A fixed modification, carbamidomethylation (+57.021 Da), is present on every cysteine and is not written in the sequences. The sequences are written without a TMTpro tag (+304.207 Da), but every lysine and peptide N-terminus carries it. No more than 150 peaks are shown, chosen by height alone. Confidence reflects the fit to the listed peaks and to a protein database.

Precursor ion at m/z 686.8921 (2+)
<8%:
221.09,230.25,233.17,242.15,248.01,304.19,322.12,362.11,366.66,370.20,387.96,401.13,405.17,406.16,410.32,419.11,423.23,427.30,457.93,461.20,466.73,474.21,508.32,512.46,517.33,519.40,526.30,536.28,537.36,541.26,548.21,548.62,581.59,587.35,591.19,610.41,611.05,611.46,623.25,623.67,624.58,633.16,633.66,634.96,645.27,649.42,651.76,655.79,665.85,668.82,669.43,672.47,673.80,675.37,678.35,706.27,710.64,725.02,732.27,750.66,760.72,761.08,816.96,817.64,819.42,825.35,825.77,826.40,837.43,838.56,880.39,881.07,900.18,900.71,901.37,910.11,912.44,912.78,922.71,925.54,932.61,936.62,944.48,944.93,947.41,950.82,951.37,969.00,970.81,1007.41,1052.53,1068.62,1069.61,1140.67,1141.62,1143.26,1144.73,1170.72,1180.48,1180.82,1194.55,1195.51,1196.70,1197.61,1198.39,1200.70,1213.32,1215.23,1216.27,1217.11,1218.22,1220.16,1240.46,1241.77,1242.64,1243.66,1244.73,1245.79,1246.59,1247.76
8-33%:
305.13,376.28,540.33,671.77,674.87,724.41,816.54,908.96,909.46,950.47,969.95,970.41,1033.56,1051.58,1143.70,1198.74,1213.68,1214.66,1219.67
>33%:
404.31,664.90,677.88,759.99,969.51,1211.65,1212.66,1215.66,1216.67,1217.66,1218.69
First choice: VGSTTSLTFR, 99%
Formula: C54[13C]7H102N14[15N]2O19
Calculated mass: 1371.7683 Da
Error: +1.0 ppm
Explained intensity: 26%
Cleavages seen: 7 of 9
Source protein: Ring canal kelch-like protein (KY5_0169, A0A291Q108)
Residues the ladder does not order: S3-T4, T5-S6
Peak identities: y2-NH3 = 305.13, a1 = 376.28, b1 = 404.31, y3 = 423.23, y4 = 536.28, b4 = 649.42, precursor-H2O++ = 677.88, y6 = 724.41, b6-H2O = 819.42, b6 = 837.43, b6 M+1 = 838.56, y8 = 912.44, b7-H2O = 932.61, b7 = 950.47, y9 = 969.51, b8-H2O = 1033.56, b8 = 1051.58, b8 M+1 = 1052.53, a9 = 1170.72, b9 = 1198.74

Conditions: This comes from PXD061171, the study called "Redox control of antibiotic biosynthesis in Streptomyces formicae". The biological material was derived from Streptomyces formicae. Sample conditions: material: whole-cell biomass; medium: SFM agar; time: 5 days growth. Digested with trypsin. The measurements used Orbitrap Eclipse as the mass spectrometer and CID for fragmentation. Low-resolution MS/MS; allow 0.5 m/z on fragment masses.